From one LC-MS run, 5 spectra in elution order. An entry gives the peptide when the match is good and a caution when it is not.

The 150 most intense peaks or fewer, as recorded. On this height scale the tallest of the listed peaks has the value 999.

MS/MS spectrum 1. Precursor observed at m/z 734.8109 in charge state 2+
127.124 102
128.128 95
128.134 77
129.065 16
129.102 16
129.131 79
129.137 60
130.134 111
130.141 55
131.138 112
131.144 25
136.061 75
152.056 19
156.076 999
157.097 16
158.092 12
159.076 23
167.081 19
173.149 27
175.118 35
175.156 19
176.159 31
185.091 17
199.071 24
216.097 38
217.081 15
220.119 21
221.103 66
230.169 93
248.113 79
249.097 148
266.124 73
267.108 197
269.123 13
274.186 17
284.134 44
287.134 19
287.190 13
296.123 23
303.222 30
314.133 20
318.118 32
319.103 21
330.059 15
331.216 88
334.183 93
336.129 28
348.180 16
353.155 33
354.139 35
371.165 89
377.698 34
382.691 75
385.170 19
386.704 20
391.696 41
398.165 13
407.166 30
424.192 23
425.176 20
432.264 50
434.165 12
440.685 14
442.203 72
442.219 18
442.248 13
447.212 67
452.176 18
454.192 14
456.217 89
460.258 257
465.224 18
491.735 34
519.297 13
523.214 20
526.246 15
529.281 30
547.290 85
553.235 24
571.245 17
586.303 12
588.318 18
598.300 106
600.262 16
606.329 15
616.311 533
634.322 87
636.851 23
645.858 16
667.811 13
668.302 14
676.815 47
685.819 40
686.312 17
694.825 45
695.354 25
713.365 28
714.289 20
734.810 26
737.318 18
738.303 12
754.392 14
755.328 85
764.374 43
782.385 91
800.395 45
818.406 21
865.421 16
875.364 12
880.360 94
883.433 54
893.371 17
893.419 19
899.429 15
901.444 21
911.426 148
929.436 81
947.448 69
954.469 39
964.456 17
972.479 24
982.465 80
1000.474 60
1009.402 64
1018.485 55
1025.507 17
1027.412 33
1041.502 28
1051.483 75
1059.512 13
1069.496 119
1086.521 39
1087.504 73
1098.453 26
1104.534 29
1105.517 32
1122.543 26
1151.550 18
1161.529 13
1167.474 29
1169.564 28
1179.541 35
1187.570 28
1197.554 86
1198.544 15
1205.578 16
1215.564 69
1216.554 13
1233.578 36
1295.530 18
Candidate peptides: {"[+229.1629]-TESS[+79.9663]PSEASQH": 0.98}
Chemical formula: C53[13C]4H91N15[15N]O27P; Explained intensity: 59%; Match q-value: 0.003; Protein match: Sex comb on midleg-like protein 2 (SCML2, Q9UQR0); Observed mass: 1467.607 Da
Assigned peaks:
y1 +H: 156.076
y2 +Q: 284.134
y3 +S: 371.165
y4 +A: 442.203
y5 +E: 571.245
y7 +PS: 755.328
b1 +[+229.1629]-T: 331.216
b2 +E: 460.258
b3 +S: 547.290
b4 +S[+79.9663]: 714.289
b7 +PSE: 1027.412
b8 +A: 1098.453
y2-H2O: 266.124
y2-NH3: 267.108
y3-H2O: 353.155
y3-NH3: 354.139
y4-H2O: 424.192
y4-NH3: 425.176
y5-H2O: 553.235
y7-H2O: 737.318
y7-NH3: 738.303
b2-H2O: 442.248
b3-H2O: 529.281
b4-H3PO4: 616.311
b5-H3PO4: 713.365
b6-H3PO4: 800.395
b6-H2O: 880.360
b7-H3PO4: 929.436
b7-H2O: 1009.402
b8-H3PO4: 1000.474
b9-H3PO4: 1087.504
b9-H2O: 1167.474
b10-H3PO4: 1215.564
b10-H2O: 1295.530
a1: 303.222
a2: 432.264
a3: 519.297
parent-H3PO4++: 685.819
parent++: 734.810
int PS-CO: 157.097
int AS: 159.076
int PS-H2O: 167.081
int PS: 185.091
int ES-H2O: 199.071
int SQ: 216.097
int ES: 217.081
int ASQ-H2O: 269.123
int ASQ: 287.134
int PSE-H2O: 296.123
int PSE: 314.133
int PSEA: 385.170
int PSEASQ: 600.262
cleaved tag: 230.169
reporter: 127.124
reporter: 128.128
reporter: 128.134
reporter: 129.131
reporter: 129.137
reporter: 130.134
reporter: 130.141
reporter: 131.138
reporter: 131.144

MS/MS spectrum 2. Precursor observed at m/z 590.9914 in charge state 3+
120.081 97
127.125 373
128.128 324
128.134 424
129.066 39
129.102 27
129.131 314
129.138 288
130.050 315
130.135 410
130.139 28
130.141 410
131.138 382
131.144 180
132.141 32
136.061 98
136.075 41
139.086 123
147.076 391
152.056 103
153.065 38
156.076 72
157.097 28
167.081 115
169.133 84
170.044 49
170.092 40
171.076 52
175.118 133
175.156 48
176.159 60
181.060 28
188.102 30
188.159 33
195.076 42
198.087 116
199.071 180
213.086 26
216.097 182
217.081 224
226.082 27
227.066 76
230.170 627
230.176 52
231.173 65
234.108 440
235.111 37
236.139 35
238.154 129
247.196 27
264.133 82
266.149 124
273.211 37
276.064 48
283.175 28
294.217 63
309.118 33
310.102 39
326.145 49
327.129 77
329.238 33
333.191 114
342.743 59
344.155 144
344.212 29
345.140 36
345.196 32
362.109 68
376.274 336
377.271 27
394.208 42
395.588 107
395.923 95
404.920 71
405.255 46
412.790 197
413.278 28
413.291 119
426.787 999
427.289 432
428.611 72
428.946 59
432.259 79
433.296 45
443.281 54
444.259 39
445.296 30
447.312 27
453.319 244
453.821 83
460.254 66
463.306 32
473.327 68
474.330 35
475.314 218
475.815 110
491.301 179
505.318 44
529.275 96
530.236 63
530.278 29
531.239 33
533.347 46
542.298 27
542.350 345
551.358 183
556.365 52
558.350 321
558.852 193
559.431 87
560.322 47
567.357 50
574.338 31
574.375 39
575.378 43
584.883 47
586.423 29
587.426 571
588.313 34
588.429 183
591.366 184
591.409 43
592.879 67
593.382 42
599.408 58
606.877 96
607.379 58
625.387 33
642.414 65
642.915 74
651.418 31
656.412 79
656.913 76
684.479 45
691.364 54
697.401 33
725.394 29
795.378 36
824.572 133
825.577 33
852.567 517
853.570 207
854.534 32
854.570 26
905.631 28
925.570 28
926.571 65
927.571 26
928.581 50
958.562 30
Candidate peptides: {"[+229.1629]-K[+229.1629]PPAPPS[+79.9663]PVQSQ": 0.99}
Chemical formula: C71[13C]8H130N17[15N]2O24P; Explained intensity: 58%; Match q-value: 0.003; Protein match: Serine/arginine repetitive matrix protein 1 (SRRM1, Q8IYB3); Observed mass: 1769.952 Da
Assigned peaks:
y1 +Q: 147.076
y2 +S: 234.108
b1 +[+229.1629]-K[+229.1629]: 587.426
b1++: 294.217
b2 +P: 684.479
b2++: 342.743
b4 +PA: 852.567
b4++: 426.787
b5++ +P: 475.314
y1-H2O: 129.066
y2-H2O: 216.097
y2-NH3: 217.081
y3-H2O: 344.155
y3-NH3: 345.140
b7-H3PO4++: 558.350
b8-H3PO4++: 606.877
b9-H3PO4++: 656.412
a1: 559.431
a4: 824.572
int PPA: 266.149
int PPS[+79.9663]: 362.109
int PPAPP: 460.254
cleaved tag: 230.170
reporter: 127.125
reporter: 128.128
reporter: 128.134
reporter: 129.131
reporter: 129.138
reporter: 130.135
reporter: 130.139
reporter: 130.141
reporter: 131.138
reporter: 131.144
reporter isotope: 132.141
cleaved tag isotope: 231.173
y2 isotope: 235.111
b4++ isotope: 427.289
b5++ isotope: 475.815
b7-H3PO4++ isotope: 558.852
b1 isotope: 588.429
b8-H3PO4++ isotope: 607.379
b9-H3PO4++ isotope: 656.913
a4 isotope: 825.577
b4 isotope: 853.570
b4 2nd isotope: 854.570

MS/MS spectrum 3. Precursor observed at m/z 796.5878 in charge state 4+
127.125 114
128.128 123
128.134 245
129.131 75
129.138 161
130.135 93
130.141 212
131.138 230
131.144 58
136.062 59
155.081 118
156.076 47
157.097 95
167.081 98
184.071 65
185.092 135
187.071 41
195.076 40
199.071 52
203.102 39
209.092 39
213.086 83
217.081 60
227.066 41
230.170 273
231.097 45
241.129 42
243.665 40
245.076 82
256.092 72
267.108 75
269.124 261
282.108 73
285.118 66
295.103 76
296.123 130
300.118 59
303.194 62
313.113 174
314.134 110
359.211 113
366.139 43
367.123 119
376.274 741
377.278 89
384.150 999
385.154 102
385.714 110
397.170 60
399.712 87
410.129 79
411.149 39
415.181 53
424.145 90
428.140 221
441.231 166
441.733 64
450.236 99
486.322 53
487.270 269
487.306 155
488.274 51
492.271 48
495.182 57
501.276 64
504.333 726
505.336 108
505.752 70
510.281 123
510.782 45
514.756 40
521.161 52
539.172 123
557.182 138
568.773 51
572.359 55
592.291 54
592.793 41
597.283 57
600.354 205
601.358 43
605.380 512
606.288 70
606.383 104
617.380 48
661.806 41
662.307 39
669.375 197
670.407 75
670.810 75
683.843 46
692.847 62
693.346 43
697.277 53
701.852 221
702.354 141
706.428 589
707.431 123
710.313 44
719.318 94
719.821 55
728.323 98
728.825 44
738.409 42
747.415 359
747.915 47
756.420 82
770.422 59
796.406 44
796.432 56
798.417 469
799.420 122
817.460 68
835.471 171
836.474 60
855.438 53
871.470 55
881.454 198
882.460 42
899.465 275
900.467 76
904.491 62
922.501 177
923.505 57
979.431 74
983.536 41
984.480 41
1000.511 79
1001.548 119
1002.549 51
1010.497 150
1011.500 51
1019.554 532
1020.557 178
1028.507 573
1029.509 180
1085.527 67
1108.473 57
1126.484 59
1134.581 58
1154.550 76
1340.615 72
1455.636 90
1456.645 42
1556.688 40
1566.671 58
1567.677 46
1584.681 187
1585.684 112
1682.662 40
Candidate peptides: {"[+229.1629]-EQLS[+79.9663]ETEGS[+79.9663]GEDEPGNDPSETTQK[+229.1629] as its M+1 isotope": 0.95}
Chemical formula: C117[13C]8H200N30[15N]2O60P2; Explained intensity: 70%; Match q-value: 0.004; Protein match: Ubiquitin carboxyl-terminal hydrolase 4 (USP4, Q13107); Observed mass: 3182.322 Da (M+1 peak)
Assigned peaks:
y1 +K[+229.1629]: 376.274
y2 +Q: 504.333
y3 +T: 605.380
y3++: 303.194
y4 +T: 706.428
y5 +E: 835.471
y6 +S: 922.501
y7 +P: 1019.554
y7++: 510.281
y8 +D: 1134.581
y11++ +PGN: 701.852
b1 +[+229.1629]-E: 359.211
b2 +Q: 487.270
b3 +L: 600.354
b7: 1126.484
y2-H2O: 486.322
y2-NH3: 487.306
y5-H2O: 817.460
y6-H2O: 904.491
y7-H2O: 1001.548
y7-H2O++: 501.276
y11-H2O++: 692.847
b4-H3PO4: 669.375
b5-H3PO4: 798.417
b6-H3PO4: 899.465
b6-H2O: 979.431
b7-H3PO4: 1028.507
b7-H2O: 1108.473
b8-H3PO4: 1085.527
b13-H3PO4: 1682.662
a3: 572.359
int PG: 155.081
int PS-CO: 157.097
int PS-H2O: 167.081
int PS: 185.092
int EG: 187.071
int SE-H2O: 199.071
int TT: 203.102
int DP: 213.086
int SE: 217.081
int ED-H2O: 227.066
int ET: 231.097
int ED: 245.076
int PGN: 269.124
int DPS-H2O: 282.108
int PSE-H2O: 296.123
int DPS: 300.118
int PSE: 314.134
int PGND: 384.150
int LS[+79.9663]E: 410.129
int PSET: 415.181
cleaved tag: 230.170
reporter: 127.125
reporter: 128.128
reporter: 128.134
reporter: 129.131
reporter: 129.138
reporter: 130.135
reporter: 130.141
reporter: 131.138
reporter: 131.144
y1 isotope: 377.278
int PGND isotope: 385.154
b2 isotope: 488.274
y2 isotope: 505.336
y7++ isotope: 510.782
b3 isotope: 601.358
y3 isotope: 606.383
y11-H2O++ isotope: 693.346
y11++ isotope: 702.354
y4 isotope: 707.431
b5-H3PO4 isotope: 799.420
y5 isotope: 836.474
b6-H3PO4 isotope: 900.467
y6 isotope: 923.505
y7-H2O isotope: 1002.549
y7 isotope: 1020.557
b7-H3PO4 isotope: 1029.509

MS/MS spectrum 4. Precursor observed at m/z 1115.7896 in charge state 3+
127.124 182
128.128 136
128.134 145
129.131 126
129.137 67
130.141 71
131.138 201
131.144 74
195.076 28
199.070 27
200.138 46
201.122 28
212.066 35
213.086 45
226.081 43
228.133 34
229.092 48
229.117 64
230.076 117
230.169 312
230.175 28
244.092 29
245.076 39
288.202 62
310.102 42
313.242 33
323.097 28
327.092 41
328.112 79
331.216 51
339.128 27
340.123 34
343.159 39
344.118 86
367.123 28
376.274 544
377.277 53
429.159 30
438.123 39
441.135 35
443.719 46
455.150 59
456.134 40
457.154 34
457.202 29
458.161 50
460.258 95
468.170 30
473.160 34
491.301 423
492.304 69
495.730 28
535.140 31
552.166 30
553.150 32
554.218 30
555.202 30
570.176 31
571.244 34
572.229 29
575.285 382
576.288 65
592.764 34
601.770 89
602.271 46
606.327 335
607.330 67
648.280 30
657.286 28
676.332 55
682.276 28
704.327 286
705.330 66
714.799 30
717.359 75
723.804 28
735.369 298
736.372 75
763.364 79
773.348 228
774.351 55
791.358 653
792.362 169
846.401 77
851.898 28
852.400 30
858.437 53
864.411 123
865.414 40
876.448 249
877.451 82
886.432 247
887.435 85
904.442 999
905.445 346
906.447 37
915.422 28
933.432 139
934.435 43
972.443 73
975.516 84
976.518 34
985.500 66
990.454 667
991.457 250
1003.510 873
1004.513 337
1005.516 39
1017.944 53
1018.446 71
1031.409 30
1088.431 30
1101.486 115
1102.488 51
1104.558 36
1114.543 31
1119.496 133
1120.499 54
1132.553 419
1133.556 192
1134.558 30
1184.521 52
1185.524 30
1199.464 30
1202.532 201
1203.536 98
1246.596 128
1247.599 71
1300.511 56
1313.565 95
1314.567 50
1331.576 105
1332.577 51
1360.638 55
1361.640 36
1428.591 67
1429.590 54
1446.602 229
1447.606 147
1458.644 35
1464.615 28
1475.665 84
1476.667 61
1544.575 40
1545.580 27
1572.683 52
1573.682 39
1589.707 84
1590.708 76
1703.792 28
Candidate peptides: {"[+229.1629]-TEDESLVENNDNIDET[+79.9663]EGS[+79.9663]EEDDK[+229.1629] as its M+1 isotope": 0.99}
Chemical formula: C122[13C]8H206N30[15N]2O66P2; Explained intensity: 80%; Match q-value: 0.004; Protein match: Isoform 2 of Nuclear autoantigenic sperm protein (NASP, P49321-2); Observed mass: 3344.347 Da (M+1 peak)
Assigned peaks:
y1 +K[+229.1629]: 376.274
y2 +D: 491.301
y3 +D: 606.327
y4 +E: 735.369
y5 +E: 864.411
y6 +S[+79.9663]: 1031.409
y7 +G: 1088.431
b1 +[+229.1629]-T: 331.216
b2 +E: 460.258
b3 +D: 575.285
b4 +E: 704.327
b5 +S: 791.358
b6 +L: 904.442
b7 +V: 1003.510
b8 +E: 1132.553
b9 +N: 1246.596
b10 +N: 1360.638
b11 +D: 1475.665
b12 +N: 1589.707
y4-H2O: 717.359
y5-H2O: 846.401
y6-H3PO4: 933.432
y7-H3PO4: 990.454
y7-H3PO4++: 495.730
y8-H3PO4: 1119.496
y8-H2O: 1199.464
y9-H3PO4: 1300.511
y11-H3PO4: 1544.575
b5-H2O: 773.348
b6-H2O: 886.432
b7-H2O: 985.500
b11-NH3: 1458.644
b12-NH3: 1572.683
a4: 676.332
a5: 763.364
a6: 876.448
a7: 975.516
a8: 1104.558
int NI-CO: 200.138
int SL: 201.122
int EN-H2O: 226.081
int NI: 228.133
int NN: 229.092
int VE: 229.117
int ND: 230.076
int EN: 244.092
int ED: 245.076
int VEN: 343.159
int NND: 344.118
int VENN: 457.202
int NNDN: 458.161
int ENND: 473.160
cleaved tag: 230.169
reporter: 127.124
reporter: 128.128
reporter: 128.134
reporter: 129.131
reporter: 129.137
reporter: 130.141
reporter: 131.138
reporter: 131.144
y1 isotope: 377.277
y2 isotope: 492.304
b3 isotope: 576.288
y3 isotope: 607.330
b4 isotope: 705.330
y4 isotope: 736.372
b5-H2O isotope: 774.351
b5 isotope: 792.362
y5 isotope: 865.414
a6 isotope: 877.451
b6-H2O isotope: 887.435
b6 isotope: 905.445
b6 2nd isotope: 906.447
y6-H3PO4 isotope: 934.435
a7 isotope: 976.518
y7-H3PO4 isotope: 991.457
b7 isotope: 1004.513
b7 2nd isotope: 1005.516
y8-H3PO4 isotope: 1120.499
b8 isotope: 1133.556
b8 2nd isotope: 1134.558
b9 isotope: 1247.599
b10 isotope: 1361.640
b11 isotope: 1476.667
y11-H3PO4 isotope: 1545.580
b12-NH3 isotope: 1573.682
b12 isotope: 1590.708

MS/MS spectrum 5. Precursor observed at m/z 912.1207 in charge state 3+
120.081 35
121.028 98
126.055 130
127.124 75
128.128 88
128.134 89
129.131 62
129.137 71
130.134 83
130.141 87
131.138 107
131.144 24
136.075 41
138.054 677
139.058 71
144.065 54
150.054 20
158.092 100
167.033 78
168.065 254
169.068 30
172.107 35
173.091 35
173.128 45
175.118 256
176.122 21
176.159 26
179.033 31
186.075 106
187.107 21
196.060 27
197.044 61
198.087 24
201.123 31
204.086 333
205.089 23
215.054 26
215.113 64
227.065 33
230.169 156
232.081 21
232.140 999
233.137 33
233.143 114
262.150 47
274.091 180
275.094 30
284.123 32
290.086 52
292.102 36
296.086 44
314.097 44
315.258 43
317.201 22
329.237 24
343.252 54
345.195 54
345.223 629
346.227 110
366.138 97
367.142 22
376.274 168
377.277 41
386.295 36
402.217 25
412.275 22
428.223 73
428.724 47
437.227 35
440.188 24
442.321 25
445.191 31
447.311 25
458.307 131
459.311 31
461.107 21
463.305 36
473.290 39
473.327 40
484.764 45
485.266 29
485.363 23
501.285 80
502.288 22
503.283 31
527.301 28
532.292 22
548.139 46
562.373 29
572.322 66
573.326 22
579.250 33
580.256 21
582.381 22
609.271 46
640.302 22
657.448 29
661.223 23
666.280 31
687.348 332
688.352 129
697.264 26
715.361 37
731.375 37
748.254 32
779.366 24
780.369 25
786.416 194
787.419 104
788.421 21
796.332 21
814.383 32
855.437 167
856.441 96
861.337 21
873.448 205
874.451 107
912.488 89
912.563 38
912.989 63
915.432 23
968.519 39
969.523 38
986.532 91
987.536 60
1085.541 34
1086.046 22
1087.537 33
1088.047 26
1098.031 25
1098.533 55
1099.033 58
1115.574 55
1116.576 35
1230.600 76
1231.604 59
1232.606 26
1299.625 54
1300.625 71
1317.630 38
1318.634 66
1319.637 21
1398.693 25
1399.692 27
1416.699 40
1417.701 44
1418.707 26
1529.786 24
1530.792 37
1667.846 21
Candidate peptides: {"[+229.1629]-DGVADVSIEDSVISLSGDHC[+47.9847]IIGR": 0.80}
Observed mass: 2733.340 Da
Assigned peaks:
y1 +R: 175.118
y2 +G: 232.140
y3 +I: 345.223
y4 +I: 458.307
y12: 1318.634
y13 +V: 1417.701
b1 +[+229.1629]-D: 345.195
b2 +G: 402.217
b3 +V: 501.285
b4 +A: 572.322
b5 +D: 687.348
b6 +V: 786.416
b7 +S: 873.448
b8 +I: 986.532
b9 +E: 1115.574
b10 +D: 1230.600
b11 +S: 1317.630
b12 +V: 1416.699
b13 +I: 1529.786
y1-NH3: 158.092
y2-NH3: 215.113
y12-H2O: 1300.625
y13-H2O: 1399.692
b7-H2O: 855.437
b8-H2O: 968.519
b11-H2O: 1299.625
b12-H2O: 1398.693
a1: 317.201
a3: 473.290
int SI-CO: 173.128
int VS: 187.107
int SI: 201.123
int SIED: 445.191
int GDHC[+47.9847]: 461.107
cleaved tag: 230.169
reporter: 127.124
reporter: 128.128
reporter: 128.134
reporter: 129.131
reporter: 129.137
reporter: 130.134
reporter: 130.141
reporter: 131.138
reporter: 131.144
y1 isotope: 176.122
y2 isotope: 233.143
y3 isotope: 346.227
y4 isotope: 459.311
b3 isotope: 502.288
b4 isotope: 573.326
b5 isotope: 688.352
b6 isotope: 787.419
b6 2nd isotope: 788.421
b7-H2O isotope: 856.441
b7 isotope: 874.451
b8-H2O isotope: 969.523
b8 isotope: 987.536
b9 isotope: 1116.576
b10 isotope: 1231.604
b10 2nd isotope: 1232.606
y12 isotope: 1319.637
y13 isotope: 1418.707
b13 isotope: 1530.792

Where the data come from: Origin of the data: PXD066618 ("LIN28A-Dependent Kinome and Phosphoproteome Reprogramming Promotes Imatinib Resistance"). Species of origin: Homo sapiens. Sample conditions: material: cells; medium: IMDM with GlutaMAX and 10% fetal bovine serum; extract: pSer/pThr phosphopeptides (Ti4+-IMAC). Protease used: trypsin. Recorded with HCD fragmentation (instrument: Q Exactive Plus).